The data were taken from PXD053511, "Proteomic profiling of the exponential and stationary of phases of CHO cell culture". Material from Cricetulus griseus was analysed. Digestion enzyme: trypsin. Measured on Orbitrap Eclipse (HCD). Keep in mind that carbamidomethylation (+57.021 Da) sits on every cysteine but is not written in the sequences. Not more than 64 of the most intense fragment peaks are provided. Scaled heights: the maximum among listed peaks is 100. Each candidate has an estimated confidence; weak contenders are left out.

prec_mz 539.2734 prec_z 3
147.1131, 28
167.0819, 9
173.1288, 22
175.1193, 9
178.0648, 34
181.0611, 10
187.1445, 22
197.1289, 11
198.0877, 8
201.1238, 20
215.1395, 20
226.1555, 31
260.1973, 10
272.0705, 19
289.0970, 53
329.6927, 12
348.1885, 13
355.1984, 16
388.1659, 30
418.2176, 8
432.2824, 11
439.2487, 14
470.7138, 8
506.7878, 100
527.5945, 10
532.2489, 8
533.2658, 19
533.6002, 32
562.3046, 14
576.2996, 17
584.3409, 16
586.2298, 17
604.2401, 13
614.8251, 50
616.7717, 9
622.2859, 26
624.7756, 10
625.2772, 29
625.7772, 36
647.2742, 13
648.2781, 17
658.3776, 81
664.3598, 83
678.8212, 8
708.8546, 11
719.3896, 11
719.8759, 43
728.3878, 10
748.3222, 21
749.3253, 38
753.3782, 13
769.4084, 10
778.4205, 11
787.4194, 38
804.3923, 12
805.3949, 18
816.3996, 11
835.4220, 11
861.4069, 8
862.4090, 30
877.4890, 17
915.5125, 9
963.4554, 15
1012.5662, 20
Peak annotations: 147.1131 y1 | 260.1973 y2 | 432.2824 y4 | 658.3776 y6 | 329.6927 y6^2+ | 787.4194 y7 | 915.5125 y8 | 1012.5662 y9 | 506.7878 y9^2+ | 614.8251 y11^2+ | 664.3598 y12^2+ | 728.3878 y13^2+ | 289.0970 b2 | 388.1659 b3 | 604.2401 b5 | 769.4084 y7-H2O | 562.3046 y10-H2O^2+ | 719.3896 y13-H2O^2+ | 719.8759 y13-NH3^2+ | 272.0705 b2-NH3 | 586.2298 b5-H2O | 470.7138 b8-H2O^2+ | 533.2658 parent-H2O^3+ | 533.6002 parent-NH3^3+ | 226.1555 internal-PK | 355.1984 internal-EPK
Candidate: CQVSEPKEPETAIK
Reliability: 0.99
Matched intensity: 56% | Bond coverage: 10 of 13 | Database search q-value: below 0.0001